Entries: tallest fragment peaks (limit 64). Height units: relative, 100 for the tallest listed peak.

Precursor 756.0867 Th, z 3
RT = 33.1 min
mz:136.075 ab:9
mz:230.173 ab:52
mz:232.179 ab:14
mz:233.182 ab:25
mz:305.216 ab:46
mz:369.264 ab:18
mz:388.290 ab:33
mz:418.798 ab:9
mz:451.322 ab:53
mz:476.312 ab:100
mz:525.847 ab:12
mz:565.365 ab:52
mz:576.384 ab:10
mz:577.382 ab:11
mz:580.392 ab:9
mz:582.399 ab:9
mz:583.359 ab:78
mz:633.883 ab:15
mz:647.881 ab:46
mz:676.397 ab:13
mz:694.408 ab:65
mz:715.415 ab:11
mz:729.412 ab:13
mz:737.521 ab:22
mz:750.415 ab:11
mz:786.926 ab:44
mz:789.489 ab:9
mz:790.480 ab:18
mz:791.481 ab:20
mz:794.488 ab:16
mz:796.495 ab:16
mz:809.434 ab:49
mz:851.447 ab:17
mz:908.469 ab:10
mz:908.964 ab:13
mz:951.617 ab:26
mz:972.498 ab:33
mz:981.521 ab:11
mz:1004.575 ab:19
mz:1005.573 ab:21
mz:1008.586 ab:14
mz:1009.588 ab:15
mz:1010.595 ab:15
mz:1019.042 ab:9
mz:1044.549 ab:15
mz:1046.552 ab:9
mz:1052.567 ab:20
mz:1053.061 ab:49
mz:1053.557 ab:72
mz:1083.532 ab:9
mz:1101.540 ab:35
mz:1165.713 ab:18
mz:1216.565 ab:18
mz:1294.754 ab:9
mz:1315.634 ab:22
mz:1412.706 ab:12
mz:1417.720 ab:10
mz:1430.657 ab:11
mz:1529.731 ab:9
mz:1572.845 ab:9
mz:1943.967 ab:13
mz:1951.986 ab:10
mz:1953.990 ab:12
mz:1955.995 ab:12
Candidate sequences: {"[TMTpro]-K[TMTpro]VDVDEYDENK[TMTpro]": 0.99}
Formula: C81[13C]21H163N17[15N]6O33
Intensity explained: 59%
Backbone bonds with an ion: 10 of 10
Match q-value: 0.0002
Species: Homo sapiens
What each peak is: 136.075 immonium Y; 305.216 tag ion; 369.264 b1++; 418.798 b2++; 451.322 y1; 476.312 b3++; 525.847 b4++; 565.365 y2; 583.359 b5++; 647.881 b6++; 676.397 y3-H2O; 694.408 y3; 729.412 b7++; 737.521 b1; 750.415 p-NH3+++; 786.926 b8++; 809.434 y4; 851.447 b9++; 908.469 b10++; 908.964 b10++ iso1; 951.617 b3; 972.498 y5; 1083.532 y6-H2O; 1101.540 y6; 1165.713 b5; 1216.565 y7; 1294.754 b6; 1315.634 y8; 1430.657 y9; 1529.731 y10; 1572.845 b8

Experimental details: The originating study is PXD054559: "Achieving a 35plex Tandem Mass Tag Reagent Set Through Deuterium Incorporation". Source organism: Homo sapiens. Sample conditions: material: cells. Digestion was done with trypsin. Fragmentation | HCD.